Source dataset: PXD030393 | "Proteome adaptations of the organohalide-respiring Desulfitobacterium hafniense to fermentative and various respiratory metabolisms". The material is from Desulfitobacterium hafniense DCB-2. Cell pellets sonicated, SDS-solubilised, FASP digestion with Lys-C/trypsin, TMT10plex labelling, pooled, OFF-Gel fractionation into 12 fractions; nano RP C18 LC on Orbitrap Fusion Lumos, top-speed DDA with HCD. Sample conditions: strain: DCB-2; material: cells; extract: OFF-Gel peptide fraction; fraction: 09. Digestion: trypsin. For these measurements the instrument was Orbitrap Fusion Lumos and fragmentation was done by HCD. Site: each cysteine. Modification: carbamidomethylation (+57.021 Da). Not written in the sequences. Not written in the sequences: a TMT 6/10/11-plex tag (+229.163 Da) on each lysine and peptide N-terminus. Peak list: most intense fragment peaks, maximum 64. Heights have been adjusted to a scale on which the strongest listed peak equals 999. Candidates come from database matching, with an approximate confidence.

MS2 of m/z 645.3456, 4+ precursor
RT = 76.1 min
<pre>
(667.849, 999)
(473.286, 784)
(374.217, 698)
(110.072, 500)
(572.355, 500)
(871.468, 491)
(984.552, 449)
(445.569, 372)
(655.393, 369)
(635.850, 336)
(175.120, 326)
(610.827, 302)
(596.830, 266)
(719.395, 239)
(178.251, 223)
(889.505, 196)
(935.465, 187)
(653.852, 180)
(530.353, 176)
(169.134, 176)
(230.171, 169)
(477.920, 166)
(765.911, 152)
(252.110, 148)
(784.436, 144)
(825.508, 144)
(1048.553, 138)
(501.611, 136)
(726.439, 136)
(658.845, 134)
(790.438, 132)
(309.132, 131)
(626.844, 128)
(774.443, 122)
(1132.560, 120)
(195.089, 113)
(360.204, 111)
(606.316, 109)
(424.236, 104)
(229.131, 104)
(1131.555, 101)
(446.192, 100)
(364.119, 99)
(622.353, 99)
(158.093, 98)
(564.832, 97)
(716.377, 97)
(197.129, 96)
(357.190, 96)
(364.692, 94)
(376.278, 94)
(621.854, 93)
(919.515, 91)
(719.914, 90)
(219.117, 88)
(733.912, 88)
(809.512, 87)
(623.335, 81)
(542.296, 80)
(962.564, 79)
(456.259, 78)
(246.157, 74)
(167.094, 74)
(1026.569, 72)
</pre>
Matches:
  M(+31.99)VNIAVHGHNPVLSEM(+15.99)VVGAAR	strong, 90%
Modified residues: dioxidation on M1 and oxidation on M16
Chemical formula: C107[13C]4H185N32[15N]O33S2
Monoisotopic mass: 2577.3359 Da
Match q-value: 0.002
From protein: Carbon monoxide dehydrogenase (Dhaf_2798, B8FXA3)
Location: 274-295
Neutral mass: 2577.353 Da
Residues the ladder does not order: M1-N3, S14-M16, G19-A20
Peak identities: H immonium = 110.072 | y1-NH3 = 158.093 | int(HG-CO) = 167.094 | int(PV-CO) = 169.134 | y1 = 175.120 | int(HG) = 195.089 | int(PV) = 197.129 | y2-NH3 = 229.131 | intact tag = 230.171 | y2 = 246.157 | int(HN) = 252.110 | int(GHN) = 309.132 | y4-NH3 = 357.190 | int(SEM(+15.99)) = 364.119 | y4 = 374.217 | b10+++ = 445.569 | int(HGHN) = 446.192 | y5-NH3 = 456.259 | y5 = 473.286 | b11+++ = 477.920 | b8++ = 542.296 | y6 = 572.355 | b3 = 606.316 | b9++ = 610.827 | y7-CH4SO = 655.393 | b10-H2O++ = 658.845 | b10++ = 667.849 | b11++ = 716.377 | b4 = 719.395 | b12++ = 765.911 | y8-CH4SO = 784.436 | b5 = 790.438 | y9-CH4SO = 871.468 | b6 = 889.505 | y9 = 935.465 | y10-CH4SO = 984.552 | b7 = 1026.569 | y10 = 1048.553